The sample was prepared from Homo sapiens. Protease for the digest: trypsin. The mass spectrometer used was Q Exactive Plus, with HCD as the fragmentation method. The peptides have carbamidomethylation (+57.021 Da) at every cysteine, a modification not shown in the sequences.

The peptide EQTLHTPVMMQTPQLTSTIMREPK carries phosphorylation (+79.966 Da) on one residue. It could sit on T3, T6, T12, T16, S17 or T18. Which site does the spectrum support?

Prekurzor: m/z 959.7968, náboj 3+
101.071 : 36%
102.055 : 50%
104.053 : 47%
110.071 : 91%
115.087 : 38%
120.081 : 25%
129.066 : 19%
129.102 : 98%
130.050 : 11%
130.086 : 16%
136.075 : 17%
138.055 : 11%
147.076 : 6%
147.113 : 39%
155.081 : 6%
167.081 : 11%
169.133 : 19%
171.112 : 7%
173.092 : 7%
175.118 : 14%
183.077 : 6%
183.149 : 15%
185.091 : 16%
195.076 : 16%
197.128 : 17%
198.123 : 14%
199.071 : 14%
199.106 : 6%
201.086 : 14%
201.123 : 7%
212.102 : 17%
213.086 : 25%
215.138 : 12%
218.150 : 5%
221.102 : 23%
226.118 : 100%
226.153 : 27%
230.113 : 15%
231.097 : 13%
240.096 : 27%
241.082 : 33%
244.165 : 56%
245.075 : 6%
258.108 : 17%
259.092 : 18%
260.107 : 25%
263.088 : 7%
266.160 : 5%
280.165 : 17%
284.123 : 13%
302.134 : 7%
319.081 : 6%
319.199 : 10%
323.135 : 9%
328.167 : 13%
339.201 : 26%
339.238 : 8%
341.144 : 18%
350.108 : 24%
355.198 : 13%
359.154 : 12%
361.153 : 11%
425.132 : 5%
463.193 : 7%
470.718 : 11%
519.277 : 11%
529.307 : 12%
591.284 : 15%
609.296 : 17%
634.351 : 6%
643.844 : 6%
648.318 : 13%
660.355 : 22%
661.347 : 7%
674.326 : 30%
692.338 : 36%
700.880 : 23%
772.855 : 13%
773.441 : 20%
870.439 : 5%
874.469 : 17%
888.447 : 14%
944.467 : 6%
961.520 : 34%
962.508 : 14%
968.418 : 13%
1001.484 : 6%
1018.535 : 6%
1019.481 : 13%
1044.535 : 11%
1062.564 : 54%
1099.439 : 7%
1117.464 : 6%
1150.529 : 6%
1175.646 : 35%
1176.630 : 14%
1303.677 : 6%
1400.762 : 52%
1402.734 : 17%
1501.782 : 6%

The answer is T6, corresponding to EQTLHT[Phospho]PVMMQTPQLTSTIMREPK. Looking at b3 at 359.154 and b5 at 609.296, the match is with T6, not with T3. b9 at 1117.464 and y13 at 1501.782 can be explained by T6 but not by T12. With the modification on T6 there is a fit to y9 at 1062.564, y10 at 1175.646 and y12 at 1400.762; with it on T16 there is not.

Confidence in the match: firm, 99%
Fragment ions: 101.071 -> imm Q, 102.055 -> a1, 104.053 -> imm M, 110.071 -> imm H, 129.102 -> y1-H2O, 130.086 -> y1-NH3, 147.113 -> y1, 169.133 -> PV-CO internal, 171.112 -> TP-CO internal, 197.128 -> PV internal, 198.123 -> PQ-CO internal, 199.106 -> TP internal, 215.138 -> TL internal, 226.118 -> PQ internal, 226.153 -> y2-H2O, 230.113 -> a2, 240.096 -> b2-H2O, 241.082 -> b2-NH3, 244.165 -> y2, 258.108 -> b2, 260.107 -> MQ internal, 263.088 -> MM internal, 319.081 -> HT[Phospho] internal, 328.167 -> PVM internal, 339.201 -> PQL internal, 341.144 -> b3-H2O, 355.198 -> y3-H2O, 359.154 -> b3, 361.153 -> MQT internal, 529.307 -> y4, 591.284 -> b5-H2O, 609.296 -> b5, 643.844 -> y11-NH3 2+, 660.355 -> y5, 692.338 -> b6-H3PO4, 700.880 -> y12 2+, 773.441 -> y6, 874.469 -> y7, 888.447 -> b8-H3PO4, 961.520 -> y8, 968.418 -> b8-H2O, 1019.481 -> b9-H3PO4, 1044.535 -> y18 2+, 1062.564 -> y9, 1117.464 -> b9, 1150.529 -> b10-H3PO4, 1175.646 -> y10, 1400.762 -> y12, 1501.782 -> y13